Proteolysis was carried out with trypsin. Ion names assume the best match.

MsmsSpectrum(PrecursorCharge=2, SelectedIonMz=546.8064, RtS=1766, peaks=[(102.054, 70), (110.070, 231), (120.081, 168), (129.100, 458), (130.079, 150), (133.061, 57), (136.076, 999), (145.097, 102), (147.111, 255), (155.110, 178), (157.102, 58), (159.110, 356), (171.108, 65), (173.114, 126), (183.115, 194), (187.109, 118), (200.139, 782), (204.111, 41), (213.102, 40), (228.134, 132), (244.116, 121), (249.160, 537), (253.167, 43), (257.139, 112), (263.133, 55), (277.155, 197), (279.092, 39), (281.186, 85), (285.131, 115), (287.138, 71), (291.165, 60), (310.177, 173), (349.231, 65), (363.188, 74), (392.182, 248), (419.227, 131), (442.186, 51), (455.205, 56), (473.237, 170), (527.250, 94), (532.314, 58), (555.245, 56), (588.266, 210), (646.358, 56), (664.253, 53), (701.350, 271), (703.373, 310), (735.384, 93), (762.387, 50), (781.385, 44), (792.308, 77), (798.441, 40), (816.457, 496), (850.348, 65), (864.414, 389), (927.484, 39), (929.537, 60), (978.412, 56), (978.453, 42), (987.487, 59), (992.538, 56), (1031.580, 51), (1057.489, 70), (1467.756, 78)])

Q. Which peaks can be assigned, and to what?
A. y1+ at 147.111, y3+ at 291.165, y5+ at 419.227, y6+ at 532.314, y7+ at 646.358, y8+ at 703.373, y9+ at 816.457, y10+ at 929.537, b2+ at 277.155, y9-H2O+ at 798.441, a2+ at 249.160, Y immonium at 136.076

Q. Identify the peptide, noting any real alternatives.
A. YLLGNIGAGSK, confident

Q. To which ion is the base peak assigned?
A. m/z 136.076 corresponds to Y immonium, i.e. the immonium ion of tyrosine.

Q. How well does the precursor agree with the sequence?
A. Against the calculated m/z of 546.8060, the error is +0.7 ppm.

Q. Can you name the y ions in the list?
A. y1, y3, y5, y6, y7, y8, y9 and y10.